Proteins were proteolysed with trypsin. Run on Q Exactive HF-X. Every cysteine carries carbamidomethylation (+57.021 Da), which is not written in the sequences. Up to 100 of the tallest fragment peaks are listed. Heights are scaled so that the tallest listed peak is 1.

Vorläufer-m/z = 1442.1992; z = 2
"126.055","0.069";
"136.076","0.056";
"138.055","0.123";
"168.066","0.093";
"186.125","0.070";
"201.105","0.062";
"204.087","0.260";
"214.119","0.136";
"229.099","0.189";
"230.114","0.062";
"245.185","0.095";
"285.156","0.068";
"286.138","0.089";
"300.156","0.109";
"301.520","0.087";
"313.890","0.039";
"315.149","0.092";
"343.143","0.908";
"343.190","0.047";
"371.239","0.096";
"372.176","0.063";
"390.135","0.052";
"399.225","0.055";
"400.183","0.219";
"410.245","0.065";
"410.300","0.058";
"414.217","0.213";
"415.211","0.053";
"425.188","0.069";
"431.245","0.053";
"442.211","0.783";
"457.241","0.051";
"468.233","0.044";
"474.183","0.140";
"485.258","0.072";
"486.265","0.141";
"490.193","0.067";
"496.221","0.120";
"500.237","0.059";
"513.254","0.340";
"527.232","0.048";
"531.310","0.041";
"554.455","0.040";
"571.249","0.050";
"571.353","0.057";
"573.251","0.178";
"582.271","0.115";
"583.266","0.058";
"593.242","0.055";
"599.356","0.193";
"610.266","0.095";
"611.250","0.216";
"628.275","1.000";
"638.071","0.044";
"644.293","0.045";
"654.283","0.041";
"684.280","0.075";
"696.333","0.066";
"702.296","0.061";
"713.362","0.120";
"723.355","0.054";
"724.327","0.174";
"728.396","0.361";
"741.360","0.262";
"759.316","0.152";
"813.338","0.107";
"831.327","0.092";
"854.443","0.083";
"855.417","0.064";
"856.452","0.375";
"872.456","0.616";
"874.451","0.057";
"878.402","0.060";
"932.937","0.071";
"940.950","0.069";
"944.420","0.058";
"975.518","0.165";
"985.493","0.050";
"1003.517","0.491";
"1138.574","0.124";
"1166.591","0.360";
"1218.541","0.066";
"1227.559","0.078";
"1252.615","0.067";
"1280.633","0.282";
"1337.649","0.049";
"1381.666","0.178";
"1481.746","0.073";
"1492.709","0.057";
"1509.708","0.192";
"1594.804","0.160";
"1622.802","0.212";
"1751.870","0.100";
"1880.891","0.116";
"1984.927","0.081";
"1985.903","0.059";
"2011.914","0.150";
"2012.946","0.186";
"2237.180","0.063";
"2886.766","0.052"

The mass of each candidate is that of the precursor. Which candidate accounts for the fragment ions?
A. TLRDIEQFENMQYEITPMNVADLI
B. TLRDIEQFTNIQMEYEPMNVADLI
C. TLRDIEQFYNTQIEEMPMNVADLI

Answer: C, TLRDIEQFYNTQIEEMPMNVADLI. Matches (b and y ions) = 11 for A, 11 for B and 18 for C.

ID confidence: 99%
Ion assignments: 245.185 (y2), 431.245 (y4), 872.456 (y8), 371.239 (b3), 486.265 (b4), 599.356 (b5), 728.396 (b6), 856.452 (b7), 1003.517 (b8), 1166.591 (b9), 1280.633 (b10), 1381.666 (b11), 1509.708 (b12), 1622.802 (b13), 1751.870 (b14), 1880.891 (b15), 940.950 (b15++), 2011.914 (b16), 854.443 (y8-H2O), 855.417 (y8-NH3), 985.493 (b8-H2O), 1492.709 (b12-NH3), 1218.541 (b20-NH3++), 571.353 (a5), 975.518 (a8), 285.156 (NVA internal), 286.138 (VAD internal), 300.156 (ADL internal), 343.143 (PMN internal), 372.176 (IEE internal), 390.135 (EEM internal), 399.225 (VADL internal), 400.183 (NVAD internal), 442.211 (PMNV internal), 457.241 (NTQI internal), 474.183 (MPMN internal), 500.237 (QIEE internal), 628.275 (PMNVAD internal), 136.076 (immonium Y)